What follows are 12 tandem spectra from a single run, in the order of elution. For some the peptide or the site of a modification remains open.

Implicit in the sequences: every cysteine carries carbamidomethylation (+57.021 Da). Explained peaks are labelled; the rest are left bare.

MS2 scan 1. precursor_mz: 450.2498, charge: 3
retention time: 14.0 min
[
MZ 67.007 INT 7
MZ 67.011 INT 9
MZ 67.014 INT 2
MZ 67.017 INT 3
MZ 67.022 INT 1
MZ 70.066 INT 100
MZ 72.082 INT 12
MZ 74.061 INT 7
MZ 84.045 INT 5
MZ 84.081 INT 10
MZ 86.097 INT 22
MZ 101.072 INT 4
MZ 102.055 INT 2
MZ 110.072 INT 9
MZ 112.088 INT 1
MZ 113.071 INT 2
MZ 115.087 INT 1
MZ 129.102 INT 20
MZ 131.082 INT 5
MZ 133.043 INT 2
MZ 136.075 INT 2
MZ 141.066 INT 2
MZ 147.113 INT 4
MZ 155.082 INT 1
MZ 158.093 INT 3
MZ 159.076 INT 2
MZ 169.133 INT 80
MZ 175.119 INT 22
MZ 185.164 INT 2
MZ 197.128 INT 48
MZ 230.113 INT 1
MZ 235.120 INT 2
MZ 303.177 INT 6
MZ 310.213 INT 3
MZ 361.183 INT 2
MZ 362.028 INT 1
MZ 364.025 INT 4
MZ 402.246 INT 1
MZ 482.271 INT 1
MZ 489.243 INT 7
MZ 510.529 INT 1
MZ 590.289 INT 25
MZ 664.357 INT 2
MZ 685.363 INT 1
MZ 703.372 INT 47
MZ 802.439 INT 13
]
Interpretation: no peptide assigned

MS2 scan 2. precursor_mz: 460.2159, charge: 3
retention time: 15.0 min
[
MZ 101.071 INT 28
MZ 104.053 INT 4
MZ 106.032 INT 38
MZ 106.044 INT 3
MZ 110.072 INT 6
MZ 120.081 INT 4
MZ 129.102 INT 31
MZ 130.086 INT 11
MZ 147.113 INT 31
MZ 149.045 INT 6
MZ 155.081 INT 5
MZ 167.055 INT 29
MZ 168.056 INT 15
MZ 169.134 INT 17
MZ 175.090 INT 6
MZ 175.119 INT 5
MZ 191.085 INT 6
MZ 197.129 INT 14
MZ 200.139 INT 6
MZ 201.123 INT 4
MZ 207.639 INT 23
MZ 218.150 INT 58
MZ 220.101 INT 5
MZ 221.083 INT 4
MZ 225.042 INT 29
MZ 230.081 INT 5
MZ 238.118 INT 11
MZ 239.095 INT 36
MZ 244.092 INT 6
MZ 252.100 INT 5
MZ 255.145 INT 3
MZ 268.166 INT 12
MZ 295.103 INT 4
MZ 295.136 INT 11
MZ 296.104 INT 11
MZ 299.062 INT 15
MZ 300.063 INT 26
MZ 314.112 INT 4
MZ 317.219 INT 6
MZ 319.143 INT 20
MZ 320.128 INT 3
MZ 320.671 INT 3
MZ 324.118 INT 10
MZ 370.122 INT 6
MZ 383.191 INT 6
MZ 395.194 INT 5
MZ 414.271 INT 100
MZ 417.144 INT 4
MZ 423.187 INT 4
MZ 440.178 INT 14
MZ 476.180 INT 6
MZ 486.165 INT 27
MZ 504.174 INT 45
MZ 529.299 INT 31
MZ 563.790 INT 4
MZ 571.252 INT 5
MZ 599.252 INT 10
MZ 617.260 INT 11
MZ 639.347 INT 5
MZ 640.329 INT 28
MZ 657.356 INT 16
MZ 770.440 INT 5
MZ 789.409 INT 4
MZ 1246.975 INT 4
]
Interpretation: no reliable match

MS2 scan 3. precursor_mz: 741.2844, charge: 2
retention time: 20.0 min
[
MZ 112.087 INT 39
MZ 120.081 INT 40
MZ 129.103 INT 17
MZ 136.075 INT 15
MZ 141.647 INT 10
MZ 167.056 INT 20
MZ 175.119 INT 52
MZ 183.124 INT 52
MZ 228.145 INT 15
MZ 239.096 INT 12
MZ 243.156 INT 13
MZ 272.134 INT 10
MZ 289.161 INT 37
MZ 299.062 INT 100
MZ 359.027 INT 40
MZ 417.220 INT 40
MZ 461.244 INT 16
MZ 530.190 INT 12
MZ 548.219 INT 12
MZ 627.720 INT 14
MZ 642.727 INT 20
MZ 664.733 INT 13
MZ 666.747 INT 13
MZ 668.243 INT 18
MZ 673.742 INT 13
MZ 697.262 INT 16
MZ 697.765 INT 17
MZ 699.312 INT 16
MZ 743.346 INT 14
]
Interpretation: unidentified

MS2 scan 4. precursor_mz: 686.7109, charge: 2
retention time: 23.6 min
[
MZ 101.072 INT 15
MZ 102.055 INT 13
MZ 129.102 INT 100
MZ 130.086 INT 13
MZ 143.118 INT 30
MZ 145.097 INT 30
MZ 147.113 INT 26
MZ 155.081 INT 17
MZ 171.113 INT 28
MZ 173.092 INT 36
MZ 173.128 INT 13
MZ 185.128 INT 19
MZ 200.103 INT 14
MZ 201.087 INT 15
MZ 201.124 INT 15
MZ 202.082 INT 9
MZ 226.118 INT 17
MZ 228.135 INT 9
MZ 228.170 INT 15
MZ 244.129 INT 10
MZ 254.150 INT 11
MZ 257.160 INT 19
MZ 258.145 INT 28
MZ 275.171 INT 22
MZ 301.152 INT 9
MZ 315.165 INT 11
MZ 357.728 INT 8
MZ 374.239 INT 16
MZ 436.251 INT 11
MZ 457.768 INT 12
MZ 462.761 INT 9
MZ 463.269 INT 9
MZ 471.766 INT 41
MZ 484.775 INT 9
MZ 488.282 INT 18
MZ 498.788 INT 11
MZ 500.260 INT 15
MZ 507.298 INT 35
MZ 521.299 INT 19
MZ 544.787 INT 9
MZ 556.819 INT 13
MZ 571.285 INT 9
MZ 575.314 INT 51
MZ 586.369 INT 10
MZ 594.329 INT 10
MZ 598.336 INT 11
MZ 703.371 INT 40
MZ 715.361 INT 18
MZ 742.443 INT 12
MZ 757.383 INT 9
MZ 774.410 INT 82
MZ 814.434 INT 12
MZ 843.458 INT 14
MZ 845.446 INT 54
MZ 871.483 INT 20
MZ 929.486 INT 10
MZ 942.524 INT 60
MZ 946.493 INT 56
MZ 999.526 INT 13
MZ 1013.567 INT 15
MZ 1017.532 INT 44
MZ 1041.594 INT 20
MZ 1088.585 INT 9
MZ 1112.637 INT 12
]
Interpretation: no peptide assigned
Some peaks fit a peptide that may have been co-isolated: VKKGESLEAVATAAQSNVQK, 3+, precursor 686.71. Ions: 147.11 = y1 | 228.17 = b2 | 275.17 = y2 | 374.24 = y3 | 488.28 = y4 | 575.31 = y5 | 703.37 = y6 | 742.44 = b7 | 774.41 = y7 | 845.45 = y8 | 871.48 = b8 | 942.52 = b9 | 946.49 = y9 | 1017.53 = y10 | 1041.59 = b10 | 1112.64 = b11

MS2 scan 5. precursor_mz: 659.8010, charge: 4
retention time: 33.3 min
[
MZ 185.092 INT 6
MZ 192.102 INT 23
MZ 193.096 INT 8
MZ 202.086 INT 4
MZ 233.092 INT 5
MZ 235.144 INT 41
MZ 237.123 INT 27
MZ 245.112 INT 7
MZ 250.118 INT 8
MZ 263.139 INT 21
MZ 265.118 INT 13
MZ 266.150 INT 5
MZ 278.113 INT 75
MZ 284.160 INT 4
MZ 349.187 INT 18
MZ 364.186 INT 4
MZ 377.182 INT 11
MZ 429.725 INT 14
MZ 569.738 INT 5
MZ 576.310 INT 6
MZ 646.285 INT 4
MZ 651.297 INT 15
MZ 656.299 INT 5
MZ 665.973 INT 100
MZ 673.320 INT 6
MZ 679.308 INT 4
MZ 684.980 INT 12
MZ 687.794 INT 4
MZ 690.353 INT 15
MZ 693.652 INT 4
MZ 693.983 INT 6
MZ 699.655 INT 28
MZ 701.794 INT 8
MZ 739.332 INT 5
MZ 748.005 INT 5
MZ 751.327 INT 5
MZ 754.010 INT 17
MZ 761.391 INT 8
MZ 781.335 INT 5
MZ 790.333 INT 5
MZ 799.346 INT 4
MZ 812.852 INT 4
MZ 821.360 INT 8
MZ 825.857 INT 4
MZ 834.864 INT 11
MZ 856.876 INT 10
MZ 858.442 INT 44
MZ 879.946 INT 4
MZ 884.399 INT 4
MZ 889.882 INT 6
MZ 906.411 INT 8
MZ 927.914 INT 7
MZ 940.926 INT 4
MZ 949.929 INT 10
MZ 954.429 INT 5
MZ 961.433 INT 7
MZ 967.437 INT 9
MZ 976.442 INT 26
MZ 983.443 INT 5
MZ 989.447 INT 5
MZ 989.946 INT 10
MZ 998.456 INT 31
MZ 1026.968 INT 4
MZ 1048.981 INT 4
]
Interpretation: unidentified

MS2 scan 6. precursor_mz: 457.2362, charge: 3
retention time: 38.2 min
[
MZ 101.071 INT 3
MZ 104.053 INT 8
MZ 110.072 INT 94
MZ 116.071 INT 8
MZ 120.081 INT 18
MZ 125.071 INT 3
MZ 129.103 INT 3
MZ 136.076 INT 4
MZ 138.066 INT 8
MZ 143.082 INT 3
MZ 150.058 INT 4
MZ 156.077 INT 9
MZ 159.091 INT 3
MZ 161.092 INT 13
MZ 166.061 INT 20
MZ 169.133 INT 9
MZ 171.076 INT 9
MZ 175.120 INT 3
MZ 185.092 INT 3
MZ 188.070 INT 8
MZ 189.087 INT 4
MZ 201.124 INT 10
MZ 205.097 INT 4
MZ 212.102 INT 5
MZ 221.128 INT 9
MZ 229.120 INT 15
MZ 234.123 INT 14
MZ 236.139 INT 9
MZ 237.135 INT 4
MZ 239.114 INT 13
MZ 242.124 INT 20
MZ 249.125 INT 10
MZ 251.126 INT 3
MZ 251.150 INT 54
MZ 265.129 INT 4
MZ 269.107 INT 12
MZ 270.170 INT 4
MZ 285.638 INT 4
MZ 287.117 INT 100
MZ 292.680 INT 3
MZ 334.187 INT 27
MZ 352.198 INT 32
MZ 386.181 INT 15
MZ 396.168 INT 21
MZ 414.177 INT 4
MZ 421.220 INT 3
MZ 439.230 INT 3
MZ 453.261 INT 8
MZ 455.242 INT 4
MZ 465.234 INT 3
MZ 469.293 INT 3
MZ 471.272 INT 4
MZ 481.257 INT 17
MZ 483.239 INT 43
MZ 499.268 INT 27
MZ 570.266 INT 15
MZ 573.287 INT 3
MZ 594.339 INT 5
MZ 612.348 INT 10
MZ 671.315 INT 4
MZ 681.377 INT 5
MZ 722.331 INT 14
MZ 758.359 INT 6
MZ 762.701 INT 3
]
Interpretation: unassigned

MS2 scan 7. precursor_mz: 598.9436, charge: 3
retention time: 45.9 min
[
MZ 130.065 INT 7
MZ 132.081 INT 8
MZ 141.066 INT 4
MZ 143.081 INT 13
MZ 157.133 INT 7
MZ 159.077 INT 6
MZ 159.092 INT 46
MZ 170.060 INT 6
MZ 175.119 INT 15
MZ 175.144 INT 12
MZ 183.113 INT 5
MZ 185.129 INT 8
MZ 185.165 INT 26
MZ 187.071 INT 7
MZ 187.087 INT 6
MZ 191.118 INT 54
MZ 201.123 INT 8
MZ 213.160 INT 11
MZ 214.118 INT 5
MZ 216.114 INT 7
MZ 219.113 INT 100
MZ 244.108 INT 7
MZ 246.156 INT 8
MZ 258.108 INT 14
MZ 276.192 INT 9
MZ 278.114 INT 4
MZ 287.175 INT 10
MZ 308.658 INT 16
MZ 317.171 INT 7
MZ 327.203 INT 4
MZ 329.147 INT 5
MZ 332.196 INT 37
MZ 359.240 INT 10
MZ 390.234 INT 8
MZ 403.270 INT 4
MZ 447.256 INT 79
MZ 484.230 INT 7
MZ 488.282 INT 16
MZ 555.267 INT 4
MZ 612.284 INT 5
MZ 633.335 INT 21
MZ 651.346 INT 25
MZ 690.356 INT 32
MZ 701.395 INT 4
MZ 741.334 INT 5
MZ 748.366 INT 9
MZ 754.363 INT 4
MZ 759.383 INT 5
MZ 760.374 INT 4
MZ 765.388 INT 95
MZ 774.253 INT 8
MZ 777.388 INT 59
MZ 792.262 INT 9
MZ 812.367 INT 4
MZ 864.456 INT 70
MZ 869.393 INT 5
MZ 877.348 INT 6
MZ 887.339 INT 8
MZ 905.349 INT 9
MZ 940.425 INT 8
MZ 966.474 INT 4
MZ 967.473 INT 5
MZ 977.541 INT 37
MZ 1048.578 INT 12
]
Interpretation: unknown
Some peaks fit a peptide that may have been co-isolated: FALVNYEIAR, 2+, precursor 598.33. Ions: 175.12 = y1 | 219.11 = b2 | 246.16 = y2 | 332.20 = b3 | 359.24 = y3 | 488.28 = y4 | 651.35 = y5 | 765.39 = y6 | 864.46 = y7 | 977.54 = y8 | 1048.58 = y9

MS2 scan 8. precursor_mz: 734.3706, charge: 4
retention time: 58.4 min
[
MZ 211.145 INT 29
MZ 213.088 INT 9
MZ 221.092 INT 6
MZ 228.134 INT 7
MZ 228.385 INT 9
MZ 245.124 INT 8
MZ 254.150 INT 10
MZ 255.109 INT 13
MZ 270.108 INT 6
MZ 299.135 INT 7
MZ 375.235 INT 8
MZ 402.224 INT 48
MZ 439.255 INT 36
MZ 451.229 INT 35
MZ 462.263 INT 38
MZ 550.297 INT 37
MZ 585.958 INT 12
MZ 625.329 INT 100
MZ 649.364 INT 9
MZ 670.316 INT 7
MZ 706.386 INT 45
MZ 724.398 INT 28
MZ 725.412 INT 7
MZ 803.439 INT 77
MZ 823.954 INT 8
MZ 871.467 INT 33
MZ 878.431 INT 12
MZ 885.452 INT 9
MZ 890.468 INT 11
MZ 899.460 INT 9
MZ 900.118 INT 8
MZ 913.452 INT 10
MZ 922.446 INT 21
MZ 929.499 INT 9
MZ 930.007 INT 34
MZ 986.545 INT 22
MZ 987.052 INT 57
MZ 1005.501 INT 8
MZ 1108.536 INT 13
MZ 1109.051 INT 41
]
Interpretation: no peptide assigned

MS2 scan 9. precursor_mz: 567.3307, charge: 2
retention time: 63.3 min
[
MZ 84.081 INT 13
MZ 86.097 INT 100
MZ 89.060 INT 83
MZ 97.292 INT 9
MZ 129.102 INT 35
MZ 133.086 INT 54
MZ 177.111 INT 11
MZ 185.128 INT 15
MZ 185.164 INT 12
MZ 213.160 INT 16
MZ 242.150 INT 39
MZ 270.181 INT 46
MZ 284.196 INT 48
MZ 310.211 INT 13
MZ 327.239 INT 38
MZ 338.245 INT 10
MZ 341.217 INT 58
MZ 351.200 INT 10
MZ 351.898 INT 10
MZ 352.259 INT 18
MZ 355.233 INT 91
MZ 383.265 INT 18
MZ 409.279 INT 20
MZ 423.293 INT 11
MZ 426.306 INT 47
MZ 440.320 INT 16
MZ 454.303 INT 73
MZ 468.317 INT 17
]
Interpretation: not identified

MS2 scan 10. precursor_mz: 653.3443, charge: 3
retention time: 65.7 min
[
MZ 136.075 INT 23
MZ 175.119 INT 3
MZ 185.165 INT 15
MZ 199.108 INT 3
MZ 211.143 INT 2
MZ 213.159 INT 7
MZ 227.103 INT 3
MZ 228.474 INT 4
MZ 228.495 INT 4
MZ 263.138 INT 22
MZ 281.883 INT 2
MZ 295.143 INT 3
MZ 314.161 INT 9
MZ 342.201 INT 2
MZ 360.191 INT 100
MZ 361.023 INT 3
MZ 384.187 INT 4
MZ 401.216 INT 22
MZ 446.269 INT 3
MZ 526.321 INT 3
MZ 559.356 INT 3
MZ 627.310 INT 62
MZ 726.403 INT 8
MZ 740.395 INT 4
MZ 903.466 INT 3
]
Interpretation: unidentified

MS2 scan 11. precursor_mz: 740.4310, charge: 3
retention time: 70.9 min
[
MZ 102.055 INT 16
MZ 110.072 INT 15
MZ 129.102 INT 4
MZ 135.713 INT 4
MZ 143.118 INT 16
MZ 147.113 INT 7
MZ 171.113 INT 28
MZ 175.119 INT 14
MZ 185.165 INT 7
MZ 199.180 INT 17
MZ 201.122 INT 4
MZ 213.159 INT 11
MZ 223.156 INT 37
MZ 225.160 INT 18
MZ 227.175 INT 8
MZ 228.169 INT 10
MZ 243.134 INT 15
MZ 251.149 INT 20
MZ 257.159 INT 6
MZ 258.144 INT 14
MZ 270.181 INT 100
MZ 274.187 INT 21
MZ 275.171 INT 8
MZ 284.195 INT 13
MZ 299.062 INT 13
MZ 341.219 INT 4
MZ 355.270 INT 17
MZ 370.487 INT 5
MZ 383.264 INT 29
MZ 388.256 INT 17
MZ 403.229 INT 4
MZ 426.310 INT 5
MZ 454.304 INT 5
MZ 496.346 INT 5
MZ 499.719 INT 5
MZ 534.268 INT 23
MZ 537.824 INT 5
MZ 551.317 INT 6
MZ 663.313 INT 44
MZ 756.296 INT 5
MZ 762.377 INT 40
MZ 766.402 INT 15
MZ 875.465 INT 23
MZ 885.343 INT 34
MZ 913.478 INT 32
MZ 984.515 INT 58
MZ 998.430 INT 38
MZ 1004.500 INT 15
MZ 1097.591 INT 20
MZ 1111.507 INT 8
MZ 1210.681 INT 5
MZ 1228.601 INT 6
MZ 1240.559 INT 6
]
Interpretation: no peptide assigned

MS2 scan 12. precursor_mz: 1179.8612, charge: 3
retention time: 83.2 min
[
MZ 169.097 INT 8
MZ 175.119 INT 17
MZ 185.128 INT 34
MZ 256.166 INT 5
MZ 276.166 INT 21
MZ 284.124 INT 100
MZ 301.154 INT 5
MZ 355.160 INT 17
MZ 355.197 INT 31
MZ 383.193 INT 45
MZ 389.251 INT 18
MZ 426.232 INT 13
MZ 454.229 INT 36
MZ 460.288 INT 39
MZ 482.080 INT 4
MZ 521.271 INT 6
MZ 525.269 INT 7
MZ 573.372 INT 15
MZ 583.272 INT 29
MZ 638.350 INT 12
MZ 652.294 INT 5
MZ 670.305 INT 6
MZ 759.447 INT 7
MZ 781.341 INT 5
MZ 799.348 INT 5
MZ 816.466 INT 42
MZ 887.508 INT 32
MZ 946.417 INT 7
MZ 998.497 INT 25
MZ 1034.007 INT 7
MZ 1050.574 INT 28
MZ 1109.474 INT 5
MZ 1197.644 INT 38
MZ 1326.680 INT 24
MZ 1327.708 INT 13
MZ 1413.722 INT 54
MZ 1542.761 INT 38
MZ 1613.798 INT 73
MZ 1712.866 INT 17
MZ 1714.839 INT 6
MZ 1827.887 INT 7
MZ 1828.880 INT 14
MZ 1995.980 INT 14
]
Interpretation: unidentified

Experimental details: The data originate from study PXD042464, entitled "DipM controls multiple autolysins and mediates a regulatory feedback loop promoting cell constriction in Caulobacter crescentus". Taxon: Caulobacter vibrioides. Conditions of this sample: strain: NA1000 derivative; material: cells; extract: anti-FLAG co-immunoprecipitation after formaldehyde crosslinking. Digestion protease: trypsin. Fragmentation: HCD; instrument: Q Exactive Plus.